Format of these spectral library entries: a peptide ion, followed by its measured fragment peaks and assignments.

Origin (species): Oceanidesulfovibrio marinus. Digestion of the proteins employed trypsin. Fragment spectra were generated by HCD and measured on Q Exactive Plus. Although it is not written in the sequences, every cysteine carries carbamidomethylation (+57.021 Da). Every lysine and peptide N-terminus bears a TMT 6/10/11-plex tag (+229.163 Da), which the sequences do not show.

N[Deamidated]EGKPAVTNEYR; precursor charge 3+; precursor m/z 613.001
    '136.076','9' imm Y
    '167.055','10'
    '175.119','23' y1
    '221.084','8'
    '230.170','19' whole tag
    '239.095','23'
    '241.091','15'
    '248.181','24'
    '285.009','9'
    '286.009','9'
    '287.006','8'
    '299.061','16'
    '300.061','17'
    '301.058','15'
    '323.233','6'
    '338.182','48' y2
    '345.197','48' b1
    '355.069','42'
    '356.070','84'
    '357.067','100'
    '375.078','7'
    '417.034','9'
    '418.034','12'
    '420.992','6'
    '421.992','9'
    '444.763','10' b4(2+)
    '528.807','7' b6(2+)
    '578.342','10' b7(2+)
    '580.822','15'
    '595.276','19'
    '607.001','6' p-H2O(3+)
    '607.326','8' p-NH3(3+)
    '685.885','7' b9(2+)
    '736.413','7'
    '746.901','36' y11(2+)
    '750.409','31' b10(2+)
    '831.933','6' b11(2+)
    '839.934','14'
    '840.434','24'
    '949.474','7' y8
Confidence in the match: very strong